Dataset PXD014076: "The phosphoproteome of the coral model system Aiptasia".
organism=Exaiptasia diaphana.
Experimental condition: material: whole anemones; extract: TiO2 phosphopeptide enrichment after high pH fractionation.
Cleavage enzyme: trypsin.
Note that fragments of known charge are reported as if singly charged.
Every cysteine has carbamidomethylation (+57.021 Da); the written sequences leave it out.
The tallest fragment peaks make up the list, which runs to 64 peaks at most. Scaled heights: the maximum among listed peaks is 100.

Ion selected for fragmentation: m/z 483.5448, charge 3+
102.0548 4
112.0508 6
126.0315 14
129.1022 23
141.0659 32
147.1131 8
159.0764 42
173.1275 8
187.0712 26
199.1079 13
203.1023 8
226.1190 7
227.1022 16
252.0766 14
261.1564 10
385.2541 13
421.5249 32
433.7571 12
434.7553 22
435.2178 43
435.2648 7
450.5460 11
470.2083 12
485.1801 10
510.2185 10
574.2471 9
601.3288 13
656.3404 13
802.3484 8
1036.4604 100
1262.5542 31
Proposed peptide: GEPEPHY(ph)AQVNK
Confidence: 0.99
Also possible: none found
Calculated monoisotopic mass: 1447.6133 Da
Bond coverage: 6 of 11
Protein: Tight junction protein ZO-1-like (A0A913X555)
Stretches of unproven order: G1-E2, P3-E4, Y7-V10
Matched peaks: 102.05 [immonium E], 129.10 [y1-H2O], 147.11 [y1], 159.08 [a2], 187.07 [b2], 199.11 [int(EP-CO)], 227.10 [int(EP)], 261.16 [y2], 421.52 [y10 3+], 470.21 [y7 2+], 510.22 [b5], 574.25 [y9-H2O 2+], 802.35 [y6], 1036.46 [y8], 1262.55 [y10]